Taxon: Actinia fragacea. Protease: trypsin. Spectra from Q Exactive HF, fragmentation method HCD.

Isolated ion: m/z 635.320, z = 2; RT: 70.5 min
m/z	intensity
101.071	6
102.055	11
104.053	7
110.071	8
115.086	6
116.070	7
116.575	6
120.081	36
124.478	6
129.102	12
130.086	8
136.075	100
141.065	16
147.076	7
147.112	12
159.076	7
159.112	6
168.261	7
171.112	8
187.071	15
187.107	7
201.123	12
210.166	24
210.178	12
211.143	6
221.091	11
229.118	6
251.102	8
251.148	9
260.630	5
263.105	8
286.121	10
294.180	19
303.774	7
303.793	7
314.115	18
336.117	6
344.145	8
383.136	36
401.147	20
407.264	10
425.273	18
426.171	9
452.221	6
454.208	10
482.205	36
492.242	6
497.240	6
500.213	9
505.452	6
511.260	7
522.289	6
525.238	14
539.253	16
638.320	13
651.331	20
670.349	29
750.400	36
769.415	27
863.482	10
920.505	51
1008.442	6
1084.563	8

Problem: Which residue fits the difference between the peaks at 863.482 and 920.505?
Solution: The residue matching the gap of 57.023 is glycine (G), residue mass 57.021.

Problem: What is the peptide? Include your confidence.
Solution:
1. ADYGLVEDLFK 0.99

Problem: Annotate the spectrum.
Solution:
m/z 102.06: Imm-E
m/z 120.08: Imm-F
m/z 129.10: y1-H2O
m/z 130.09: y1-NH3
m/z 136.08: Imm-Y
m/z 147.11: y1
m/z 159.08: a2
m/z 187.07: b2
m/z 294.18: y2
m/z 336.12: internal DYG
m/z 344.15: internal VED
m/z 407.26: y3
m/z 522.29: y4
m/z 651.33: y5
m/z 750.40: y6
m/z 863.48: y7
m/z 920.51: y8

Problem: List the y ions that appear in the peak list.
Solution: y1, y2, y3, y4, y5, y6, y7 and y8.